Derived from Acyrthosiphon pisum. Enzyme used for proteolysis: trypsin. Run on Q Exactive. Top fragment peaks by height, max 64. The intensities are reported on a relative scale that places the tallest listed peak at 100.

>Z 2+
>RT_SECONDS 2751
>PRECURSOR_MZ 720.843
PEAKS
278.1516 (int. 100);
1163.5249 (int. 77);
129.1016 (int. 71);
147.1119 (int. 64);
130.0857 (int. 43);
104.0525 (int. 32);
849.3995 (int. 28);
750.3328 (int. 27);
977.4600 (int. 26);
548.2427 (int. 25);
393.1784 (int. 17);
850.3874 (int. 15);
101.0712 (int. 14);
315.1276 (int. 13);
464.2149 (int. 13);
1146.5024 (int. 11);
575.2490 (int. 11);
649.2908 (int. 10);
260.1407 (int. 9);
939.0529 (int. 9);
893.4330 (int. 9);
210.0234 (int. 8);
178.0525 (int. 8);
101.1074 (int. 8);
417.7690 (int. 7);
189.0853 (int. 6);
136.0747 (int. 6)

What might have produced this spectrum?
RFEDTTVQADMK
Probability correct: 99%

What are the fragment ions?
y2 (278.1516), b10 (1163.5249), y1-H2O (129.1016), y1 (147.1119), y1-NH3 (130.0857), imm M (104.0525), b7 (849.3995), b6 (750.3328), b8 (977.4600), b4 (548.2427), y3 (393.1784), imm Q (101.0712), int. QAD (315.1276), y4 (464.2149), b10-NH3 (1146.5024), y5-NH3 (575.2490), b5 (649.2908), y2-H2O (260.1407), y8 (893.4330), imm K (101.1074)

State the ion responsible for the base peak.
For m/z 278.1516, the assignment is y2: the last 2 residues (MK), charge 1+.

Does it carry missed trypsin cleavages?
The peptide has 1, after R1.

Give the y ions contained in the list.
y1, y2, y3, y4 and y8.

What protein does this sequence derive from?
Heat shock 70 kDa protein cognate 4 (A0A8R2A6W2), residues 78 to 89.